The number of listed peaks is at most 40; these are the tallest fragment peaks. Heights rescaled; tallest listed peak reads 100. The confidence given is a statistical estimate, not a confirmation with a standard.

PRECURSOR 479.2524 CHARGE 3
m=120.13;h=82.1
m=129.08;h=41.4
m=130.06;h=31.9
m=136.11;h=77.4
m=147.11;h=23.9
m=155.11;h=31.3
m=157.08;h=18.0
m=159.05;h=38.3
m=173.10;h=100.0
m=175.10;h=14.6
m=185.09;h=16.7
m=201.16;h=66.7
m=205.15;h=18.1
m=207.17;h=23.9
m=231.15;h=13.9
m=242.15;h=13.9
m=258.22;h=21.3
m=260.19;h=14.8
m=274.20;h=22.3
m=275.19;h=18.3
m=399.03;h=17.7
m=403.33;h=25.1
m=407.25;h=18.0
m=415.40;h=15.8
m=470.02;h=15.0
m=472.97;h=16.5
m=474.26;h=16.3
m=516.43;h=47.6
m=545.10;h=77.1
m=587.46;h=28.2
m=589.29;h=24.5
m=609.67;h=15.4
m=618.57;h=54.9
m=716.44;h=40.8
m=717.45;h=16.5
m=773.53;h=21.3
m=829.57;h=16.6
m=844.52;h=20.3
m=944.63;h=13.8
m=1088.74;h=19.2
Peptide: AEFGSDLEALKQK
Confidence in the match: high
Modified residues: none; Error: -0.1 ppm; Explained intensity: 63%; Backbone bonds with an ion: 10 of 12
Fragment matches:
120.13,F immonium
129.08,y1-H2O
147.11,y1
173.10,a2
201.16,b2
258.22,y2-NH3
275.19,y2
403.33,y3
415.40,y7^2+
472.97,y8^2+
474.26,b5-H2O
516.43,y4
545.10,y10^2+
587.46,y5
589.29,b6-H2O
618.57,y11^2+
716.44,y6
717.45,y6 M+1
829.57,y7
944.63,y8
1088.74,y10

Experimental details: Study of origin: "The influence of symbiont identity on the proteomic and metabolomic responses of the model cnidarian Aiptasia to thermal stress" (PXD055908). The biological source of the sample is Exaiptasia diaphana. Host fraction separated from symbionts by centrifugation, freeze-dried; proteins from metabolite-extraction pellet by filter-aided prep (SDC, reduction, alkylation, trypsin), C18 desalting; nanoLC C18 gradient, Orbitrap Fusion Lumos DDA top-20 HCD, ion-trap MS2. The sample: material: host tissue fraction (symbionts removed). Digestion enzyme: trypsin. Instrument used: Orbitrap Fusion Lumos. Fragmentation used: HCD. MS2 resolution: low (0.5 m/z tolerance).